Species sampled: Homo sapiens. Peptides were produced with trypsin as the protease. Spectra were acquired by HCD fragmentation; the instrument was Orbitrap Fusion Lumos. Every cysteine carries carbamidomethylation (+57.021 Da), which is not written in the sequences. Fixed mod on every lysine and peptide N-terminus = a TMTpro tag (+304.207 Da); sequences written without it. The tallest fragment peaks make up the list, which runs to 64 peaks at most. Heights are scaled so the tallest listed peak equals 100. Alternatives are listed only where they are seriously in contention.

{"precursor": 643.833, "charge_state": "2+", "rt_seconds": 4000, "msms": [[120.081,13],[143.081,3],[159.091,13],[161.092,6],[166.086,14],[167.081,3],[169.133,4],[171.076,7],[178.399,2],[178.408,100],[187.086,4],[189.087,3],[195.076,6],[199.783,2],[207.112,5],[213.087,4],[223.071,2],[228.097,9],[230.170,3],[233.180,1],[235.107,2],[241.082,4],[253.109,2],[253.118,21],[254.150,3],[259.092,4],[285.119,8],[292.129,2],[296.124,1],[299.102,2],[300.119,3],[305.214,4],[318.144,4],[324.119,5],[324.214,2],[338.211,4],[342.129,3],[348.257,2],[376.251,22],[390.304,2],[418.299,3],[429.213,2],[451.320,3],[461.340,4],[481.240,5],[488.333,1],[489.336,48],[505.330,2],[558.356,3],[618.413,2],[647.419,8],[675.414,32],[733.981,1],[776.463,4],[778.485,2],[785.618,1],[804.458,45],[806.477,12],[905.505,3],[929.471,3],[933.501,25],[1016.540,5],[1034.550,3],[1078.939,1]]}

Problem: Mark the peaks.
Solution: 120.081: imm. F | 159.091: imm. W | 161.092: internal TS-CO | 166.086: y1 | 171.076: internal TS-H2O | 189.087: internal TS | 235.107: y2-H2O | 241.082: internal EE-H2O | 253.118: y2 | 259.092: internal EE | 305.214: whole tag | 348.257: a1 | 376.251: b1 | 429.213: internal LWE | 461.340: a2 | 489.336: b2 | 647.419: a3 | 675.414: b3 | 776.463: a4 | 804.458: b4 | 905.505: a5 | 933.501: b5 | 1016.540: b6-H2O | 1034.550: b6

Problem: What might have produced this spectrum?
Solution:
1. ALWEETSF (prob. 99%)

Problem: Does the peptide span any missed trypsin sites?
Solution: Missed cleavages: none.